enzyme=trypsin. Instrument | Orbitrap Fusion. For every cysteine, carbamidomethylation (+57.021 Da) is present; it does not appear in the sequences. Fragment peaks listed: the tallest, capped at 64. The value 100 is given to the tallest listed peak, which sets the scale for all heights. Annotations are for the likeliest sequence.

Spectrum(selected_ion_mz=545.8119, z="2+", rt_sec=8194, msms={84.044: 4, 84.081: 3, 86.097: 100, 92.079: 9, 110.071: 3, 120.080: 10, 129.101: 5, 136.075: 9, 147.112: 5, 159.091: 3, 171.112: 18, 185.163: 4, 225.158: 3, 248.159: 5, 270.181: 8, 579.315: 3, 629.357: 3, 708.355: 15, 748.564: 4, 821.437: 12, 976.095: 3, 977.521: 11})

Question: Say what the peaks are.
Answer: 147.112: y1 +K, 248.159: y2 +T, 579.315: y5 +SLM, 708.355: y6 +E, 821.437: y7 +I, 977.521: y9 +GV, 171.112: b2 +IG, 270.181: b3 +V, 129.101: y1-H2O, 84.044: imm E-H2O, 84.081: imm K-NH3, 86.097: imm L/I

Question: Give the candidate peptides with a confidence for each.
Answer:
- IGVIESLMTK, near certain, 99%

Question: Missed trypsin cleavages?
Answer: Missed cleavages: none.

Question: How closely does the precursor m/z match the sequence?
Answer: Taking 545.8125 as the calculated m/z, the error equals -1.0 ppm.

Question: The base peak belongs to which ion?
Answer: It is imm L/I at m/z 86.097: the immonium ion of leucine or isoleucine.